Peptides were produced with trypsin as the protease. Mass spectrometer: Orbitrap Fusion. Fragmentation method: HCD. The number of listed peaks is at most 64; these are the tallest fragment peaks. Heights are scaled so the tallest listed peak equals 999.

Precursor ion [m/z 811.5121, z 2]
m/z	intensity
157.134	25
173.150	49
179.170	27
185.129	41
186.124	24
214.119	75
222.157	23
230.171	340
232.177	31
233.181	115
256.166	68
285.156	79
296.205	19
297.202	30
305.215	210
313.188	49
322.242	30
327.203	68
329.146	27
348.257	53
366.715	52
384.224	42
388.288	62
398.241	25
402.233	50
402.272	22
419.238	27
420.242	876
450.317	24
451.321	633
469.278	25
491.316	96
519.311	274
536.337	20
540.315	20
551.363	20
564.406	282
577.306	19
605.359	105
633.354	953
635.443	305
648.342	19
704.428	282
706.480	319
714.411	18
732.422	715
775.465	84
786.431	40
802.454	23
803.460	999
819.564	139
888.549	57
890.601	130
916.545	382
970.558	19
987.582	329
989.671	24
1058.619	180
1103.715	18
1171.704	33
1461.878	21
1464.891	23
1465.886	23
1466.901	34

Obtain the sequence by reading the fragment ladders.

With m/z 811.5121 and charge 2+, the precursor has a neutral mass of 1621.010 Da.

We read the y series from the C-terminus, starting from water plus a proton (19.018):
y1 451.321: +432.303 = K(+304.21)
y2 564.406: +113.085 = L/I
y3 635.443: +71.037 = A
y4 706.480: +71.037 = A
y5 819.564: +113.084 = L/I
y6 890.601: +71.037 = A
y7 989.671: +99.070 = V
y8 1103.715: +114.044 = N
Step from the final y ion to the whole peptide (MH+): 518.30 = perhaps D + V, after taking off the terminal +304.21 (order unknown)

b ladder as read from the N-terminus, with a proton (1.007) as the base:
b1 420.242: +419.235 = D with the terminal +304.21
b2 519.311: +99.069 = V
b3 633.354: +114.043 = N
b4 732.422: +99.068 = V
b5 803.460: +71.038 = A
b6 916.545: +113.085 = L/I
b7 987.582: +71.037 = A
b8 1058.619: +71.037 = A
b9 1171.704: +113.085 = L/I
The gap from the last b ion to the whole peptide (MH+, less water) is 432.30, which corresponds to K(+304.21)

The peptide assignment is [+304.2071]-DVNVAIAAIK[+304.2071], for which the calculated mass is 1621.006 Da. The steps do not tell L from I, so the letters chosen there are not shown by the ladders.

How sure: 99%
Ion assignments:
  451.321 y1
  564.406 y2
  635.443 y3
  706.480 y4
  819.564 y5
  890.601 y6
  989.671 y7
  1103.715 y8
  420.242 b1
  519.311 b2
  633.354 b3
  732.422 b4
  803.460 b5
  916.545 b6
  987.582 b7
  1058.619 b8
  1171.704 b9
  714.411 b4-H2O
  786.431 b5-NH3
  970.558 b7-NH3
  491.316 a2
  605.359 a3
  704.428 a4
  775.465 a5
  888.549 a6
  157.134 int AI-CO
  185.129 int AI
  186.124 int VN-CO
  214.119 int VN
  256.166 int AIA
  285.156 int NVA
  313.188 int VNV
  327.203 int AIAA
  384.224 int VNVA
  398.241 int NVAI
  305.215 intact tag